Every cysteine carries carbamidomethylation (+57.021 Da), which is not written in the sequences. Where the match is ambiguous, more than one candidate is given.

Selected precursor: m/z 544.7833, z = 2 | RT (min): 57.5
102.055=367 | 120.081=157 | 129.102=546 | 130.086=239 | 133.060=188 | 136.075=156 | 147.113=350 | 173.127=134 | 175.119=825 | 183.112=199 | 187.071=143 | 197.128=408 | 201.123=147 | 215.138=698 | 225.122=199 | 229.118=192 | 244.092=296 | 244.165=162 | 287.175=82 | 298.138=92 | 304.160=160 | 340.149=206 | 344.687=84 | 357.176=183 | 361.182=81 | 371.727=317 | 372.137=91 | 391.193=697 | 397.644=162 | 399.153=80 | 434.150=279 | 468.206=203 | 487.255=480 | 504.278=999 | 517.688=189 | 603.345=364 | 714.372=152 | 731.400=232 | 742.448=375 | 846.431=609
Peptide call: ELDQVISER
Certainty: 0.99
Molecular formula: C45H77N13O18
Error: +1.0 ppm
Explained intensity: 64%
Bond coverage: 7 of 8
Source protein: Cilia- and flagella-associated protein 58 (CFAP58, Q5T655)
Protein positions: 602-610
Organism: Homo sapiens
Precursor neutral mass: 1087.552 Da
Fragment annotation:
- 175.119: y1 +R
- 304.160: y2 +E
- 391.193: y3 +S
- 504.278: y4 +I
- 603.345: y5 +V
- 731.400: y6 +Q
- 846.431: y7 +D
- 487.255: y4-NH3
- 714.372: y6-NH3
- 225.122: b2-H2O
- 340.149: b3-H2O
- 468.206: b4-H2O
- 102.055: a1
- 215.138: a2
- 173.127: int(IS-CO)
- 183.112: int(IS-H2O)
- 201.123: int(IS)
- 229.118: int(LD)
- 244.092: int(DQ)
- 357.176: int(LDQ)

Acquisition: Species: Homo sapiens. Sample details: material: ejaculated spermatozoa. Enzyme: trypsin. The peptide ions were fragmented by HCD.